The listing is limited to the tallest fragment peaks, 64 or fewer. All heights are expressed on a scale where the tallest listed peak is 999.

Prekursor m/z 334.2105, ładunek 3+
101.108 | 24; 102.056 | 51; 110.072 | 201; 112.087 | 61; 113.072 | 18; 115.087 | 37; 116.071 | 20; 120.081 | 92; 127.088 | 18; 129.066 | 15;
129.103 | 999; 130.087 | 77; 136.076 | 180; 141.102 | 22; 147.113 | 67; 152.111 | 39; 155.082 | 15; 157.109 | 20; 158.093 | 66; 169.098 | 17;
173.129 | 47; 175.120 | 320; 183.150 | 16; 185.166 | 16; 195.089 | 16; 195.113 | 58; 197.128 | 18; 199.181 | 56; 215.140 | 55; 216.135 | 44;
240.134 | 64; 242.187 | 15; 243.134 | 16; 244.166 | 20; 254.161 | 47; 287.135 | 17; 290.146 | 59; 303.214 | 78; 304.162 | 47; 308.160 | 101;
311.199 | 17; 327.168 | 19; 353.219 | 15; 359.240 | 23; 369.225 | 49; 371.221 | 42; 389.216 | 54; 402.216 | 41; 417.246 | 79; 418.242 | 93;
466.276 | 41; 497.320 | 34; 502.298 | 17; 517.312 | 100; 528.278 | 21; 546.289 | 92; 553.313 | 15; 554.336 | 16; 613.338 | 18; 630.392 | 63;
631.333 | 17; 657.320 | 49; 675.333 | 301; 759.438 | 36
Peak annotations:
- y1, 175.120
- y2, 290.146
- y3, 389.216
- y3(2+), 195.113
- y4, 502.298
- y5, 631.333
- y6, 759.438
- b2, 242.187
- y1-H2O, 157.109
- y1-NH3, 158.093
- y5-H2O, 613.338
- y6-H2O(2+), 371.221
- a1, 101.108
- immonium E, 102.056
- immonium R-NH3, 112.087
Putative peptide: KLKELVDR, probability 0.80 / LKELVDRK, probability 0.20
Observed mass: 999.610 Da

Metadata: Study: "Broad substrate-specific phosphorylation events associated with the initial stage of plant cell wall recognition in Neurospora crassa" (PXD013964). The specimen is from Neurospora crassa. Enzymatic digestion was performed using trypsin. Recorded on Q Exactive.